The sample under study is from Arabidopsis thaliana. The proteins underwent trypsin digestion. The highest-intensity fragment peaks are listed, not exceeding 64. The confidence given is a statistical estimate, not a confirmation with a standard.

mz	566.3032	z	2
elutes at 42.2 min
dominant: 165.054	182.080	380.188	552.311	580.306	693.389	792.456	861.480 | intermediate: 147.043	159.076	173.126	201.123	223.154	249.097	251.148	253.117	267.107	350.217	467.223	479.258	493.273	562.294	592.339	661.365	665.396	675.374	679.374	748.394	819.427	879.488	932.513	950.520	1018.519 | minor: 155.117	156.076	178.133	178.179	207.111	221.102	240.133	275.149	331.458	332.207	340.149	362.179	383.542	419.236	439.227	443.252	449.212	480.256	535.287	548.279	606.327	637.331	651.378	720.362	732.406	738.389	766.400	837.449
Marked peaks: [(182.080, "y1"), (580.306, "b5"), (693.389, "b6"), (861.480, "b8-H2O"), (380.188, "int(IEH)"), (792.456, "b7"), (552.311, "a5"), (253.117, "y2"), (932.513, "b9-H2O"), (467.223, "int(SIEH)"), (665.396, "a6"), (879.488, "b8"), (267.107, "int(EH)"), (173.126, "a2"), (562.294, "b5-H2O"), (201.123, "b2"), (493.273, "int(IEHI)"), (223.154, "int(HI-CO)"), (159.076, "int(SA)"), (675.374, "b6-H2O"), (350.217, "int(HIV)"), (1018.519, "y9"), (249.097, "int(EH-H2O)"), (950.520, "b9"), (251.148, "int(HI)"), (479.258, "int(EHIV)"), (340.149, "y3"), (362.179, "int(IEH-H2O)"), (443.252, "b4")]
What it could be:
* LSIEHIVSAY [99%]
Mods: none; Calculated mass: 1130.5972 Da; Mass error: -4.7 ppm; Matched intensity: 77%; Bonds covered: 8 of 9; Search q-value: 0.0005; From protein: Alpha,alpha-trehalose-phosphate synthase [UDP-forming] 5 (TPS5, O23617); Residues: 577-586; Species: Arabidopsis thaliana; Termini: one end was not made by the enzyme; Residues whose order the peaks leave open: I3-E4